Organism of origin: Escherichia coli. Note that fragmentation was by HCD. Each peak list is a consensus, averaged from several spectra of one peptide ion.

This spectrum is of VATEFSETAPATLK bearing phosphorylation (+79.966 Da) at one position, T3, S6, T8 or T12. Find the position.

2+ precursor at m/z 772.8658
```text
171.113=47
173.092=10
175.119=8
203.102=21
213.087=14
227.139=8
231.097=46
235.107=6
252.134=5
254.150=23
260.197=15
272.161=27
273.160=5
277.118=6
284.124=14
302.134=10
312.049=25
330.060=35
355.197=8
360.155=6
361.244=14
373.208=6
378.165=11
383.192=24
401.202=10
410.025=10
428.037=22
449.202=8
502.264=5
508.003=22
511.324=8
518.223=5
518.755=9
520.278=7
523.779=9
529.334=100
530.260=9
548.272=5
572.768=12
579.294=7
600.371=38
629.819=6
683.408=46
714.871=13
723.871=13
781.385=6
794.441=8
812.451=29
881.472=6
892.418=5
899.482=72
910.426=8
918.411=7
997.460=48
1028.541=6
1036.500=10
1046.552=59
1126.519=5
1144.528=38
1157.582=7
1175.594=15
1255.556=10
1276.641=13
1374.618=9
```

The ion evidence from y7 at 781.385 and y8 at 910.426 matches a modified T8 and not a modification on S6. T8 fits y3 at 361.244, y5 at 529.334 and y6 at 600.371; the alternative, T12, fails to. T8 fits b3 at 272.161, y9 at 997.460 and y10 at 1144.528; the alternative, T3, fails to. It is on T8, making the peptide VATEFSET[Phospho]APATLK.

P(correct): 0.99
Peaks accounted for: 260.197 y2; 361.244 y3; 529.334 y5; 600.371 y6; 781.385 y7; 910.426 y8; 997.460 y9; 1144.528 y10; 572.768 y10++; 1374.618 y12; 171.113 b2; 272.161 b3; 401.202 b4; 548.272 b5; 511.324 y5-H2O; 683.408 y7-H3PO4; 812.451 y8-H3PO4; 892.418 y8-H2O; 899.482 y9-H3PO4; 1046.552 y10-H3PO4; 1126.519 y10-H2O; 523.779 y10-H3PO4++; 1175.594 y11-H3PO4; 1255.556 y11-H2O; 1276.641 y12-H3PO4; 254.150 b3-H2O; 383.192 b4-H2O; 530.260 b5-H2O; 373.208 a4; 520.278 a5; 723.871 parent-H3PO4++; 173.092 AT internal; 203.102 TE-CO internal; 213.087 TE-H2O internal; 231.097 TE internal; 235.107 FS internal; 277.118 EF internal; 284.124 ATE-H2O internal; 302.134 ATE internal; 360.155 TEF-H2O internal; 378.165 TEF internal; 449.202 ATEF internal; 273.160 b3 iso1